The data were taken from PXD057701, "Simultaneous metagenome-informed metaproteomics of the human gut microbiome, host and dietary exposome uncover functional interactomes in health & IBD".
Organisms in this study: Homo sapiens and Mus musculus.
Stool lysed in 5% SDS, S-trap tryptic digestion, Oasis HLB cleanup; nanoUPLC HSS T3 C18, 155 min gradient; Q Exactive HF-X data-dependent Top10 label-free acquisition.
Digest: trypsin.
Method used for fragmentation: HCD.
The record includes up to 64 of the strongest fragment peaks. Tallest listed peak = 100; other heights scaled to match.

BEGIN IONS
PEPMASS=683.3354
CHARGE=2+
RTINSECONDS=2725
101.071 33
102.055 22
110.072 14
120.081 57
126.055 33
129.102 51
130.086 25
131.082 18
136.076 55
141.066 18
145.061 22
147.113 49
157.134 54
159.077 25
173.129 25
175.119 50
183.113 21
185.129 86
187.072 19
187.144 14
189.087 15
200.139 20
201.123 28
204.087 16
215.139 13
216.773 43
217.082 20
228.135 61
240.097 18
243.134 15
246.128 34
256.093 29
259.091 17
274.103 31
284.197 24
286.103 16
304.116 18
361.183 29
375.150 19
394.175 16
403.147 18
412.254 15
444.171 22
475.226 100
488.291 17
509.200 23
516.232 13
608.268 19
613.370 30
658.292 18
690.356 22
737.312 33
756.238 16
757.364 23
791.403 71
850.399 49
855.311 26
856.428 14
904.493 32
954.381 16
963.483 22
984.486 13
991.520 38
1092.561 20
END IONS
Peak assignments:
mz,ion
147.11,y1 +K
690.36,y5
791.40,y6 +T
904.49,y7 +I
991.52,y8 +S
1092.56,y9 +T
159.08,b2 +AS
274.10,b3 +D
375.15,b4 +T
129.10,y1-H2O
130.09,y1-NH3
141.07,b2-H2O
256.09,b3-H2O
444.17,b5-H2O
131.08,a2
286.10,SDT-H2O internal
304.12,SDT internal
Best candidate: ASDTSITW(+15.99)NNLK, 0.75
Measured neutral mass: 1364.656 Da